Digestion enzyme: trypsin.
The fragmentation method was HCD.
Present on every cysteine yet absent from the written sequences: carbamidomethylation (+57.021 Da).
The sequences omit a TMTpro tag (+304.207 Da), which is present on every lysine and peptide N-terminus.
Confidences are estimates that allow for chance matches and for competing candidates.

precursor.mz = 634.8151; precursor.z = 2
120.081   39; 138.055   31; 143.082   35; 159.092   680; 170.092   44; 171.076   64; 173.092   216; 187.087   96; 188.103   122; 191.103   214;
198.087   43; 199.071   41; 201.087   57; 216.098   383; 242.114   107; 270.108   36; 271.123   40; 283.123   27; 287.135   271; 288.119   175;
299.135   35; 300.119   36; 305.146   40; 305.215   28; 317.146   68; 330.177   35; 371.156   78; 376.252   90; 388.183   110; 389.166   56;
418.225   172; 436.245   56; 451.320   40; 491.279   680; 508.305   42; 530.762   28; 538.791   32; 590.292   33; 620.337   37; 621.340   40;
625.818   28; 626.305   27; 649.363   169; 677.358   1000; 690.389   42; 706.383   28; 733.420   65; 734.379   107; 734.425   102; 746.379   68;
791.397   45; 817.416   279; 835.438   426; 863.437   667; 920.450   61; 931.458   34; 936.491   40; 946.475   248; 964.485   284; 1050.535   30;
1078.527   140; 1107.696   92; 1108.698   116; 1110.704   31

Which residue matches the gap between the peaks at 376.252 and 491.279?
Gap of 115.027 observed, consistent with residue mass 115.027 for aspartate (D).

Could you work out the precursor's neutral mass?
1267.616 Da, which is the difference m/z − 1.00728 multiplied by 2.

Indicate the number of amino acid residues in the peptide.
8 residues in total.

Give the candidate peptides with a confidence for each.
ADWWTNTA, very strong

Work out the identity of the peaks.
159.092 immonium W, 173.092 y2-H2O, 188.103 TN-CO internal, 191.103 y2, 198.087 TN-H2O internal, 216.098 TN internal, 287.135 y3-H2O, 288.119 y3-NH3, 299.135 TNT-H2O internal, 305.146 y3, 305.215 cleaved tag, 317.146 TNT internal, 376.252 b1, 388.183 y4-H2O, 389.166 y4-NH3, 491.279 b2, 626.305 prec-NH3^2, 649.363 a3, 677.358 b3, 835.438 a4, 863.437 b4, 936.491 a5, 946.475 b5-H2O, 964.485 b5, 1050.535 a6, 1078.527 b6